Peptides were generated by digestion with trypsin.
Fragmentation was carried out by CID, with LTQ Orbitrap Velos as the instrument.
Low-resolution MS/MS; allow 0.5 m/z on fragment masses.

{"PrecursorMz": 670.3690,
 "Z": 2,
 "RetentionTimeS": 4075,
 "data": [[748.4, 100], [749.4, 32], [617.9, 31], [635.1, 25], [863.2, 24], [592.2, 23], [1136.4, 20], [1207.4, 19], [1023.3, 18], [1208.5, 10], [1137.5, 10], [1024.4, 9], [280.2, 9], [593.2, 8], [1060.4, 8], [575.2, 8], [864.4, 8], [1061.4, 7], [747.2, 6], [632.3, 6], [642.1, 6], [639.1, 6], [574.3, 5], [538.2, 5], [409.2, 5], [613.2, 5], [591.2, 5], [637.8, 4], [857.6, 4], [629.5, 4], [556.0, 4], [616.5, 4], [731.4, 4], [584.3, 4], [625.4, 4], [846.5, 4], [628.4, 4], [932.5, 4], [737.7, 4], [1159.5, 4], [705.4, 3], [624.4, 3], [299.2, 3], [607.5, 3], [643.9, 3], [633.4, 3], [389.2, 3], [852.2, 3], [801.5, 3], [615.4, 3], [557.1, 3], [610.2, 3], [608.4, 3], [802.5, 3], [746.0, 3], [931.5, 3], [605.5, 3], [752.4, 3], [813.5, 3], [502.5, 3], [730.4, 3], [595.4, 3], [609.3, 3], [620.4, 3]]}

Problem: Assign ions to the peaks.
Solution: y2 +VR[+6.0201] (280.2), y3 +E (409.2), y4 +E (538.2), y6 +PL (748.4), y7 +D (863.2), y8 +C[+57.0215] (1023.3), y9 +L (1136.4), y10 +A (1207.4), b5 (592.2), b8 +PLE (931.5), b9 +E (1060.4), b10 +V (1159.5), y6-H2O (730.4), b3-H2O (299.2), b5-H2O (574.3), b5-NH3 (575.2), b5 iso1 (593.2), y6 iso1 (749.4), y7 iso1 (864.4), y8 iso1 (1024.4), b9 iso1 (1061.4), y9 iso1 (1137.5), y10 iso1 (1208.5)

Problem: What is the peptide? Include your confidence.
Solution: K[+4.0251]ALC[+57.0215]DPLEEVR[+6.0201], 0.99

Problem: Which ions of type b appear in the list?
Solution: b5, b8, b9 and b10.